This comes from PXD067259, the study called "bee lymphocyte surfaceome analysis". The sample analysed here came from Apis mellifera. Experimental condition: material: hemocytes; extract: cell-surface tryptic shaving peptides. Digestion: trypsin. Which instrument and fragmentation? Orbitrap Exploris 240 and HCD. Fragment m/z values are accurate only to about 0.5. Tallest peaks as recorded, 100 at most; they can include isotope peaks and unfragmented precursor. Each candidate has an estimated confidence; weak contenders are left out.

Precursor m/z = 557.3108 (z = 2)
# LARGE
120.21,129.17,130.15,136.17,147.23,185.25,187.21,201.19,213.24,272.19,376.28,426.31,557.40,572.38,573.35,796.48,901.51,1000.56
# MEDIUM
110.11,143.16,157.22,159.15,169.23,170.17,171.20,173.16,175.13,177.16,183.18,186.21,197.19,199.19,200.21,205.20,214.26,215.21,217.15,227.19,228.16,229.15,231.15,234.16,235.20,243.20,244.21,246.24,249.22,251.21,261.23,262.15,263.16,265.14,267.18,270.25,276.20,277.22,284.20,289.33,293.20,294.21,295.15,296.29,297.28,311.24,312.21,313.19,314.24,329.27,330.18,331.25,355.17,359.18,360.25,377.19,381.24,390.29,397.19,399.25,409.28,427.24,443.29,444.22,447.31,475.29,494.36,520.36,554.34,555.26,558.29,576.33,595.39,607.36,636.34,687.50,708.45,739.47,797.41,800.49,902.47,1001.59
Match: IVTLDPVNDK, probability 0.99
PTMs: none
Mass error: -0.6 ppm
Backbone bonds with an ion: 9 of 9
Protein's organism: Apis mellifera
Order not fixed by the main ion series: none
Annotation: y_1+ = 147.23; y_2+ = 262.15; y_3+ = 376.28; y_4+ = 475.29; y_5+ = 572.38; y_6+ = 687.50; y_7+ = 800.49; y_8+ = 901.51; y_9+ = 1000.56; b_2+ = 213.24; b_3+ = 314.24; y_1-H2O+ = 129.17; y_2-H2O+ = 244.21; y_3-NH3+ = 359.18; y_5-H2O+ = 554.34; b_3-H2O+ = 296.29; b_4-H2O+ = 409.28; a_2+ = 185.25; y_3+ isotope = 377.19; y_5+ isotope = 573.35; y_8+ isotope = 902.47; y_9+ isotope = 1001.59